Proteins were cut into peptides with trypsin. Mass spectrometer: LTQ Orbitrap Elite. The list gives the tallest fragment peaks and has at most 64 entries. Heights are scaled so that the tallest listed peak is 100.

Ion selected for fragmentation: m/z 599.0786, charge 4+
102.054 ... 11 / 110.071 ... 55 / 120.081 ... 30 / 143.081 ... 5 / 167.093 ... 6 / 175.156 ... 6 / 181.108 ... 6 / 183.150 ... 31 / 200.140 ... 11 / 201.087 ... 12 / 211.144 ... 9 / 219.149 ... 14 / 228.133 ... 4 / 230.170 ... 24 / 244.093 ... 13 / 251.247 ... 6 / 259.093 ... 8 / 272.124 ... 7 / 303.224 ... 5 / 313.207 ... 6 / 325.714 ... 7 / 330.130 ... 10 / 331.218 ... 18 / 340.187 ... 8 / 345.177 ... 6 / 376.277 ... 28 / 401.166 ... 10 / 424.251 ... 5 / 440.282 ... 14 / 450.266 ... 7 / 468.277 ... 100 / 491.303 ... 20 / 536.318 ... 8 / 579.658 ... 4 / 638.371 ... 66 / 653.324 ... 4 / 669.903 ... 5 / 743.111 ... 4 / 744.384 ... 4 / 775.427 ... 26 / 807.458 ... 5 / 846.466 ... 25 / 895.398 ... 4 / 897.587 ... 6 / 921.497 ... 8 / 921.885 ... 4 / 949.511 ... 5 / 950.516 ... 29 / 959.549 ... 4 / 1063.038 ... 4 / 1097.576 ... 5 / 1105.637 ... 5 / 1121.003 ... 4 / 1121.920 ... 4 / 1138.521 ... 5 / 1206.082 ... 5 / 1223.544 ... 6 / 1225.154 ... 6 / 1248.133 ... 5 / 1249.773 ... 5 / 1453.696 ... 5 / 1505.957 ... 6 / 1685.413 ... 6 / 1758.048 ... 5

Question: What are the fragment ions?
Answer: 102.054 imm. E, 110.071 imm. H, 120.081 imm. F, 143.081 int. AA, 183.150 int. PI-CO, 200.140 int. NI-CO, 201.087 int. AE, 211.144 int. PI, 228.133 int. NI, 230.170 intact tag, 244.093 int. EN, 259.093 int. EE, 272.124 int. AAE, 303.224 a1, 330.130 int. AEE, 331.218 b1, 340.187 int. PIE, 376.277 y1, 401.166 int. AAEE, 440.282 a2, 450.266 b2-H2O, 468.277 b2, 491.303 y2, 638.371 y3, 775.427 y4, 807.458 b5, 846.466 y5, 921.497 b6, 959.549 y6

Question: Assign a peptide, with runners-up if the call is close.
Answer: (tmt)-THPIENIAAEEIAHFDK(tmt) [99%]

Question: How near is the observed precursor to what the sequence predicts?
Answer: Theoretical m/z 599.0771; mass error +2.5 ppm.

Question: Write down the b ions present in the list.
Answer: b1, b2, b5 and b6.